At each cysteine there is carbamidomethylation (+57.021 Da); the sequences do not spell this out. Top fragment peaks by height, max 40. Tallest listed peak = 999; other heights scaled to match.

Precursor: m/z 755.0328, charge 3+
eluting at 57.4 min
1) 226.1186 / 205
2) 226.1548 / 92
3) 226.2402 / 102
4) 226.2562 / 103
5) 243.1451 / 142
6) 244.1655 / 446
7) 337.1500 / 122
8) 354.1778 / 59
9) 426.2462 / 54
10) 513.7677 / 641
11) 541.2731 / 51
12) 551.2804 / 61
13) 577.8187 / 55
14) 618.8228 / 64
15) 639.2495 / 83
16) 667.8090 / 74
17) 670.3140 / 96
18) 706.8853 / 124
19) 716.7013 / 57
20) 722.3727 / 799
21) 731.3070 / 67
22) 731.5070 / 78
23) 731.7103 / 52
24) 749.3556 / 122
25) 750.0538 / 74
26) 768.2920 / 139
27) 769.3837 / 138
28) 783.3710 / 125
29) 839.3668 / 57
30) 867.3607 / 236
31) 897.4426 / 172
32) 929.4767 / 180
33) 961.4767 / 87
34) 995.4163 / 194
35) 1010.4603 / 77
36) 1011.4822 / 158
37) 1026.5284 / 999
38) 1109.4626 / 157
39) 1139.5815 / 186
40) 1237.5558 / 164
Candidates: {"S(+79.97)RLSDEVQNKPPEQVTMPK": 0.55, "SRLS(+79.97)DEVQNKPPEQVTMPK": 0.40}
Same sequence; the site is what is uncertain.
Identified fragments, assuming the first: 244.1655 -> y2; 929.4767 -> y8; 1026.5284 -> y9; 513.7677 -> y9^2; 577.8187 -> y10^2; 639.2495 -> b5; 768.2920 -> b6; 867.3607 -> b7; 995.4163 -> b8; 1109.4626 -> b9; 1237.5558 -> b10; 667.8090 -> b11^2; 1010.4603 -> b17^2; 226.1548 -> y2-H2O; 426.2462 -> b4-H3PO4; 541.2731 -> b5-H3PO4; 670.3140 -> b6-H3PO4; 769.3837 -> b7-H3PO4; 897.4426 -> b8-H3PO4; 1011.4822 -> b9-H3PO4; 1139.5815 -> b10-H3PO4; 618.8228 -> b11-H3PO4^2; 961.4767 -> b17-H3PO4^2; 839.3668 -> a7; 722.3727 -> precursor-H3PO4^3; 749.3556 -> precursor-NH3^3; 243.1451 -> internal-NK; 551.2804 -> internal-PPEQV

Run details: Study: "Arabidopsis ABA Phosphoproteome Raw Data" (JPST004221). Sample from Arabidopsis thaliana. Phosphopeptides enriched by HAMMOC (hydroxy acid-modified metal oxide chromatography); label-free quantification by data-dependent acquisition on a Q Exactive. Conditions of this sample: strain: Col-0; genotype: wild type; material: root; treatment: abscisic acid (ABA); dose: 50 µM; time: 0 min; extract: phosphopeptide enrichment (HAMMOC). Proteins were subjected to digestion with trypsin. MS instrument: Q Exactive | fragmentation: HCD.